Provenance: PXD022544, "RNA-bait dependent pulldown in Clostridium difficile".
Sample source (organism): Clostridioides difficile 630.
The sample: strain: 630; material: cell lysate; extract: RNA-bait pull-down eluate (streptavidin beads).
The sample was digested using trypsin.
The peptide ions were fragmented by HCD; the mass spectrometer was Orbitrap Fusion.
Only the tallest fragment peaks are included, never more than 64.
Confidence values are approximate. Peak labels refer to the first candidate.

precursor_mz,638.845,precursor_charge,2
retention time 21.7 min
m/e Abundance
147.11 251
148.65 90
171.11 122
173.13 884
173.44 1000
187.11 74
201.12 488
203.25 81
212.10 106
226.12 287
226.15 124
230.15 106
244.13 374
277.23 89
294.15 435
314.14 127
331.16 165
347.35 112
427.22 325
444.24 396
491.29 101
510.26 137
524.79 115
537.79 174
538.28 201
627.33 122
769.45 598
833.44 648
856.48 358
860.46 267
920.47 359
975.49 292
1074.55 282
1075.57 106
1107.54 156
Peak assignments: 147.11 (y1 +K), 294.15 (y2 +M[Oxidation]), 833.44 (y7), 920.47 (y8 +S), 524.79 (y9^2 +K), 444.24 (b4), 230.15 (y2-64), 769.45 (y7-64), 856.48 (y8-64), 427.22 (b4-17), 201.12 (a2), 331.16 (DKS internal)
Likeliest peptide: LDKSPSEIIM[Oxidation]K
Posterior probability: 99%
Elemental formula: C55H97N13O19S; Monoisotopic mass: 1275.6744 Da; Bonds covered: 5 of 10; From protein: Translation initiation factor IF-2 (infB, Q18BH4); Organism: Clostridioides difficile; Measured neutral mass: 1275.675 Da; Residues whose order the peaks leave open: L1-D2, P5-I9